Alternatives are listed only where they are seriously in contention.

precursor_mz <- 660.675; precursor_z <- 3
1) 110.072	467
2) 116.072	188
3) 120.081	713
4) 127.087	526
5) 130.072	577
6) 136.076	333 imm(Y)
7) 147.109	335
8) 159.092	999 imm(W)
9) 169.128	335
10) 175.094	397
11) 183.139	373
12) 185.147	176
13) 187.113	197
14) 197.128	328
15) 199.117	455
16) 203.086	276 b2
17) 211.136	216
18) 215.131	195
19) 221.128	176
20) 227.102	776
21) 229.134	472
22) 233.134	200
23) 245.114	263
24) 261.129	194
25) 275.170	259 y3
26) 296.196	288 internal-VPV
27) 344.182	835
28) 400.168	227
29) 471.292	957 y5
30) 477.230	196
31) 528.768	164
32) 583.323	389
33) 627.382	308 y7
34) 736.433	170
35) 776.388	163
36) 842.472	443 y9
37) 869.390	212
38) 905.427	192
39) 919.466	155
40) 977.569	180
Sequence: AMLTYMQWLSQGVPVGAK 0.90
PTMs: none; Cleavages seen: 5 of 17; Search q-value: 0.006; Order not fixed by the main ion series: A1-M2, L3-L9, S10-Q11, G12-V13, P14-V15, G16-K18

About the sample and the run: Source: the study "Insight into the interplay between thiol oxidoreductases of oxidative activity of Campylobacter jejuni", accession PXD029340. Origin (species): Campylobacter jejuni subsp. jejuni 81116. Sample conditions: strain: 81116; genome: CP000814; material: cells; extract: periplasmic proteins (osmotic shock, TCA precipitation); medium: BHI with 5% fetal bovine serum; time: 16-18 h; setting: microaerobic, 37 °C. Protease for the digest: trypsin. Recorded on Q Exactive.